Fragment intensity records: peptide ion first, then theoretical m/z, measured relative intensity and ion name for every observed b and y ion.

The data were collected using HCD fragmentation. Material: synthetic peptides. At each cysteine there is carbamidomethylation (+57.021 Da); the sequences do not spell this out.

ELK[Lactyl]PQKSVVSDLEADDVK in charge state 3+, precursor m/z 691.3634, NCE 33
147.1128 23 y1
243.1339 15 b2
246.1812 26 y2
361.2082 16 y3
476.2351 16 y4
547.2722 41 y5
676.3148 45 y6
789.3989 37 y7
796.4564 10 b6
883.4883 23 b7
904.4258 36 y8
915.4782 4 y16++
982.5568 27 b8
991.4578 100 y9
1081.6252 4 b9
1090.5262 62 y10
1189.5947 5 y11
1276.6267 7 y12
1283.6842 4 b11

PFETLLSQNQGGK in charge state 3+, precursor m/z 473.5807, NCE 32
131.0815 12 y3++
147.1128 70 y1
195.1108 3 y4++
204.1343 12 y2
245.1284 36 b2
252.1323 5 y5++
261.1557 15 y3
316.1616 8 y6++
359.6776 3 y7++
374.1711 50 b3
389.2143 15 y4
416.2196 19 y8++
475.2187 41 b4
503.2572 52 y5
588.3028 37 b5
631.3158 25 y6
718.3478 100 y7
831.4319 6 y8
916.4775 1 b8

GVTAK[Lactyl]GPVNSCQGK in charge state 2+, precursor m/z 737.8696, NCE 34
147.1128 30 y1
157.0972 20 b2
204.1343 16 y2
258.1448 45 b3
329.1819 28 b4
332.1928 12 y3
473.7242 10 y9++
492.2614 1 b10++
529.2980 9 b5
579.2555 9 y5
586.3195 7 b6
659.8246 5 y12++
946.4411 100 y9

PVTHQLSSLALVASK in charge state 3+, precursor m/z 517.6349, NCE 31
147.1128 33 y1
197.1284 12 b2
202.6288 1 y4++
218.1212 3 b4++
234.1448 35 y2
259.1708 2 y5++
282.1505 100 b5++
294.6894 3 y6++
298.1761 7 b3
305.1819 57 y3
338.6925 32 b6++
351.2314 2 y7++
382.2085 20 b7++
404.2504 55 y4
425.7245 11 b8++
435.2350 24 b4
482.2665 8 b9++
517.7851 28 b10++
558.8348 2 y11++
563.2936 32 b5
574.3271 5 b11++
588.3715 88 y6
627.3643 14 y12++
676.3777 16 b6
677.8881 9 y13++
701.4556 23 y7
727.4223 2 y14++
763.4097 17 b7
788.4876 29 y8
850.4418 18 b8
875.5197 35 y9
963.5258 6 b9
988.6037 13 y10
1034.5629 12 b10
1116.6624 6 y11
1147.6470 2 b11

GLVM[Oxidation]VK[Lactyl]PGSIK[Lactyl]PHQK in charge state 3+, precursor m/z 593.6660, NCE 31
147.1128 100 y1
171.1128 39 b2
255.1452 11 y4++
270.1812 17 b3
275.1714 12 y2
355.2032 6 y5++
358.7042 1 b6++
411.7452 3 y6++
412.2303 9 y3
417.2166 11 b4
455.2613 6 y7++
483.7720 2 y8++
509.2831 74 y4
516.2850 8 b5
532.2984 34 y9++
632.3564 25 y10++
681.8906 4 y11++
684.3838 2 b12++
709.3992 17 y5
716.4011 7 b6
752.9133 2 b13++
755.4083 13 y12++
804.9425 2 y13++
822.4832 8 y6
861.4846 1 y14++
870.4753 4 b8
909.5153 3 y7
966.5367 6 y8
1063.5895 70 y9
1070.5914 1 b10
1263.7056 9 y10
1362.7739 3 y11

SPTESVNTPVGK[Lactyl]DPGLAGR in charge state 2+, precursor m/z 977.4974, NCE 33
175.1190 7 y1
185.0921 8 b2
232.1404 5 y2
303.1775 4 y3
415.1823 7 b4
502.2144 7 b5
570.3358 100 y6
601.2828 3 b6
715.3257 4 b7
816.3734 5 b8
942.5003 12 y9
1012.4946 3 b10
1138.6215 51 y11
1239.6692 10 y12
1353.7122 23 y13
1452.7805 5 y14
1539.8125 5 y15

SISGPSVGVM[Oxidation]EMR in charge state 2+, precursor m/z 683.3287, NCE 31
175.1190 40 y1
201.1234 81 b2
288.1554 13 b3
306.1594 14 y2
345.1768 5 b4
369.6673 1 y6++
435.2020 12 y3
442.2296 5 b5
462.7175 6 y8++
511.2439 65 y9++
529.2617 3 b6
539.7546 18 y10++
582.2374 23 y4
583.2706 8 y11++
681.3058 12 y5
685.3515 1 b8
738.3273 100 y6
837.3958 24 y7
924.4277 27 y8
1021.4805 27 y9
1060.4979 1 b11
1078.5020 12 y10
1165.5341 46 y11

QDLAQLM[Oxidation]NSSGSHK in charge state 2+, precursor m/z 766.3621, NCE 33
147.1128 20 y1
244.0928 100 b2
284.1717 25 y2
357.1768 68 b3
371.2037 15 y3
428.2140 36 b4
428.2252 36 y4
515.2573 22 y5
552.7587 11 y10++
556.2725 16 b5
602.2892 33 y6
716.3322 60 y7
863.3676 61 y8
976.4517 61 y9
1104.4990 32 b10
1104.5103 32 y10
1175.5474 34 y11
1288.6315 8 y12

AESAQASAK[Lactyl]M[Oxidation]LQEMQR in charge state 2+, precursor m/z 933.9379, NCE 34
175.1190 100 y1
201.0870 38 b2
288.1190 37 b3
303.1775 20 y2
359.1561 21 b4
434.2180 50 y3
487.2147 9 b5
563.2606 50 y4
691.3192 49 y5
804.4033 45 y6
951.4387 41 y7
1151.5547 29 y8
1222.5918 34 y9
1309.6239 60 y10
1380.6610 65 y11
1508.7196 13 y12

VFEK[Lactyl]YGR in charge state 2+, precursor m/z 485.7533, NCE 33
175.1190 8 y1
232.1404 9 y2
247.1441 13 b2
298.1635 3 y4++
376.1867 1 b3
395.2037 26 y3
436.2191 5 y6++
576.3028 1 b4
595.3198 45 y4
724.3624 100 y5
871.4308 53 y6

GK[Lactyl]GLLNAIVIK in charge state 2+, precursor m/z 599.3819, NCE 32
147.1128 46 y1
258.1448 61 b2
260.1969 20 y2
272.1969 1 y5++
315.1663 53 b3
328.1923 4 b6++
359.2653 28 y3
420.2529 5 b8++
428.2504 18 b4
469.7871 1 b9++
472.3493 7 y4
541.3344 2 b5
543.3865 9 y5
570.8712 1 y10++
655.3774 2 b6
657.4294 27 y6
726.4145 5 b7
770.5134 38 y7
839.4985 4 b8
883.5975 5 y8
938.5670 1 b9
940.6190 100 y9
1051.6510 1 b10

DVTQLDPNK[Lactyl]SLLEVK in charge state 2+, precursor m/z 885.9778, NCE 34
147.1128 21 y1
215.1026 46 b2
246.1812 13 y2
316.1503 15 b3
375.2238 10 y3
444.2089 11 b4
488.3079 12 y4
550.3215 12 y9++
557.2930 8 b5
601.3920 10 y5
672.3199 8 b6
688.4240 13 y6
888.5400 10 y7
1099.6357 100 y9
1214.6627 46 y10
1327.7467 25 y11

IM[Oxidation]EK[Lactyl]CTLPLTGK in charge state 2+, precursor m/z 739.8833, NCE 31
147.1128 85 y1
204.1343 25 y2
261.1267 41 b2
305.1819 22 y3
390.1693 22 b3
418.2660 15 y4
515.3188 100 y5
545.3022 6 y9++
609.8235 10 y10++
628.4028 10 y6
666.8305 4 b11++
729.4505 12 y7
750.3161 10 b5
889.4811 3 y8
1174.5846 11 b9
1365.6753 8 y11

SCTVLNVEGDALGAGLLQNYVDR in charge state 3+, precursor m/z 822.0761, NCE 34
175.1190 67 y1
248.0699 18 b2
290.1459 22 y2
349.1176 18 b3
389.2143 15 y3
448.1860 13 b4
552.2776 17 y4
561.2701 12 b5
666.3206 47 y5
675.3130 12 b6
774.3815 26 b7
794.3792 83 y6
903.4241 4 b8
907.4632 89 y7
1020.5472 19 y8
1075.4724 14 b10
1077.5687 78 y9
1146.5095 15 b11
1148.6058 25 y10
1205.6273 100 y11
1318.7114 12 y12
1444.6737 8 b15